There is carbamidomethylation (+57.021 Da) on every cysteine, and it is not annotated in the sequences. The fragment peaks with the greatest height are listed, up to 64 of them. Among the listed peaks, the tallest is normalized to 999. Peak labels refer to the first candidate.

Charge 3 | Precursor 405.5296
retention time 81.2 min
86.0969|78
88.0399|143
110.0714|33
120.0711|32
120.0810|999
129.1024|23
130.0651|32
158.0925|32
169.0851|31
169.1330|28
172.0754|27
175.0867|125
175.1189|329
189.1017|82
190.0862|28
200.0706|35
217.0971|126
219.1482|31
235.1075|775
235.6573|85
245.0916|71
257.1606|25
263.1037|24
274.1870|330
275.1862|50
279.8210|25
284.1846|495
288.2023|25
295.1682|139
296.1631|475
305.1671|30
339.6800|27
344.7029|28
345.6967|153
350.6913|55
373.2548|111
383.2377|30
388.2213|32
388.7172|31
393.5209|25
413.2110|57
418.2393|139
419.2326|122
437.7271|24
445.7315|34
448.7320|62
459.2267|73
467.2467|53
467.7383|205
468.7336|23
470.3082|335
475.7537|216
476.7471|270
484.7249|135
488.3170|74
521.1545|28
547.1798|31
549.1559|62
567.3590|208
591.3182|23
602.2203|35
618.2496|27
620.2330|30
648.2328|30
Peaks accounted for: {"88.0399": "a1+", "120.0810": "imm(F)", "158.0925": "y1-NH3+", "175.1189": "y1+", "235.1075": "a2+", "235.6573": "y4++", "245.0916": "b2-H2O+", "257.1606": "y2-NH3+", "263.1037": "b2+", "274.1870": "y2+", "284.1846": "y5++", "373.2548": "y3+", "467.7383": "y8-H2O++", "470.3082": "y4+", "476.7471": "y8++", "549.1559": "b4+", "567.3590": "y5+", "620.2330": "a5+", "648.2328": "b5+"}
Shortlist:
1. DFDFVPPVVR and an aluminium ion in place of three protons (+23.958 Da), position not fixed by the fragments, probability 0.90
Protein's organism: Homo sapiens

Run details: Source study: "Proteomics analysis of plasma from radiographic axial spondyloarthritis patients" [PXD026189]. Taxonomy: Homo sapiens. Conditions of this sample: material: depleted plasma; treatment: adalimumab; clinical group: axial spondyloarthritis, non-responder. Digestion was done with trypsin. Mass spectrometer used: Q Exactive HF.